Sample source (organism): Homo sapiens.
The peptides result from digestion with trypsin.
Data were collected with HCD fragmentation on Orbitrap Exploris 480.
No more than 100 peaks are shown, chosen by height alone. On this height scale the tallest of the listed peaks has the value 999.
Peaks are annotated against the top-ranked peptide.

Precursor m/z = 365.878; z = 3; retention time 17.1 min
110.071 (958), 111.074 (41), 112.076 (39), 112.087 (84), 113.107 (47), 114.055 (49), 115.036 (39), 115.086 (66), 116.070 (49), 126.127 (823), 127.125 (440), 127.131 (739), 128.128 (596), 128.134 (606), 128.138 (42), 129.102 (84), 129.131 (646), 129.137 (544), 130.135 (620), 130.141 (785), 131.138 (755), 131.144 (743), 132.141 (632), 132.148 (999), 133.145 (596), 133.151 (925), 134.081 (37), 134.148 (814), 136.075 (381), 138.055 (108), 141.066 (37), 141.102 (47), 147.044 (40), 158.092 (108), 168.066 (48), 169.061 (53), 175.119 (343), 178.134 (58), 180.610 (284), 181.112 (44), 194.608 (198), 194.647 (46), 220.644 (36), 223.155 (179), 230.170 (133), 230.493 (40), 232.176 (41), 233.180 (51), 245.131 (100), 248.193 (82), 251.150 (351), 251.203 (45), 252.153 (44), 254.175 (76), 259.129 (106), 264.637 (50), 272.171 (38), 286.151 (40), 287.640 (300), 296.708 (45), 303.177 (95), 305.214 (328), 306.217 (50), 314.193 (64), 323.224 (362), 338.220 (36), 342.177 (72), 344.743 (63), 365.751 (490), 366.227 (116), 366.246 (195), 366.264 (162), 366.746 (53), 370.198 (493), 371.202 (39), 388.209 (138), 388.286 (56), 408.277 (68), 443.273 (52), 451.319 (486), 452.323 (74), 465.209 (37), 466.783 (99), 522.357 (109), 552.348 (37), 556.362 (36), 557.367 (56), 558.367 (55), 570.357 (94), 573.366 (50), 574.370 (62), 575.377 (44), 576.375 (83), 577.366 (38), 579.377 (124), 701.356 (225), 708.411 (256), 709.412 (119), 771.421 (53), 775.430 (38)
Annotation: imm H at 110.071; imm H iso1 at 111.074; reporter at 126.127; reporter at 127.125; reporter at 127.131; reporter at 128.128; reporter at 128.134; reporter at 128.138; reporter at 129.131; reporter at 129.137; reporter at 130.135; reporter at 130.141; reporter at 131.138; reporter at 131.144; reporter at 132.141; reporter at 132.148; reporter at 133.145; reporter at 133.151; reporter at 134.148; b3^2 at 194.608; a2 at 223.155; b2 at 251.150; b2 iso1 at 252.153; b4^2 at 259.129; b5^2 at 287.640; intact tag at 305.214; intact tag iso1 at 306.217; b3-18 at 370.198; b3-18 iso1 at 371.202; b3 at 388.209; y1 at 451.319; y1 iso1 at 452.323; y2 at 522.357; y3 at 579.377
Best candidate: HLHEGAK(tmtpro) [0.90]
Theoretical neutral mass: 1094.6157 Da; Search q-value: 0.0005; Measured neutral mass: 1094.612 Da